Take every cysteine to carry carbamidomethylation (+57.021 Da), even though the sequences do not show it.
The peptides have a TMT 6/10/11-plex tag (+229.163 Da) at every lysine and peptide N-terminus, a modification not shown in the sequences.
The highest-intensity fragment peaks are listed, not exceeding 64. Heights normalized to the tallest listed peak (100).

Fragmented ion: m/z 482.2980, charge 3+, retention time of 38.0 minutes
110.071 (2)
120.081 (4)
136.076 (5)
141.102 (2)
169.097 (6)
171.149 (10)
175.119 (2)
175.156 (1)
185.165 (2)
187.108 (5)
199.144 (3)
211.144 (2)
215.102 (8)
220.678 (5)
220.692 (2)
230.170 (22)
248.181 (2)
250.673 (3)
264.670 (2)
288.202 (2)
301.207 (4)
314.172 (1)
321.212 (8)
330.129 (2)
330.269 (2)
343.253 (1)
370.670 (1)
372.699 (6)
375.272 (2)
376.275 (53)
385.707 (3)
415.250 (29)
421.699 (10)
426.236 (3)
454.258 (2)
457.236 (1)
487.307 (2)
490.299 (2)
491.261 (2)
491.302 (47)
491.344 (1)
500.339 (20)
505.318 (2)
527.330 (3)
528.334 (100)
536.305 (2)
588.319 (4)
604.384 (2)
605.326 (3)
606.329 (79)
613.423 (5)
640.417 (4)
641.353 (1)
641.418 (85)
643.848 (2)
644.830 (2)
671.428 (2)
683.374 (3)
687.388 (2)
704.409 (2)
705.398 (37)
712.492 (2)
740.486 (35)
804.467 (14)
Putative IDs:
- ANILVVDDK | confident, 99%
Modifications: only the fixed ones
Matched intensity: 83%
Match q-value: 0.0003
Order taken from the database: none
Matched peaks:
* 376.275 = y1
* 491.302 = y2
* 606.329 = y3
* 705.398 = y4
* 804.467 = y5
* 301.207 = b1
* 415.250 = b2
* 528.334 = b3
* 641.418 = b4
* 740.486 = b5
* 588.319 = y3-H2O
* 687.388 = y4-H2O
* 500.339 = a3
* 613.423 = a4
* 712.492 = a5
* 171.149 = int VV-CO
* 187.108 = int VD-CO
* 199.144 = int VV
* 215.102 = int VD
* 314.172 = int VVD
* 330.129 = int VDD
* 230.170 = intact tag

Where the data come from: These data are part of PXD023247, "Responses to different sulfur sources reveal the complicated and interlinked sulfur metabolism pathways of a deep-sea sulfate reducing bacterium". The sample was taken from Oceanidesulfovibrio marinus. Sample details: run type: fraction series; strain: CS1; material: cells. The enzyme used for digestion was trypsin. Fragmentation was carried out by HCD, with Q Exactive Plus as the instrument.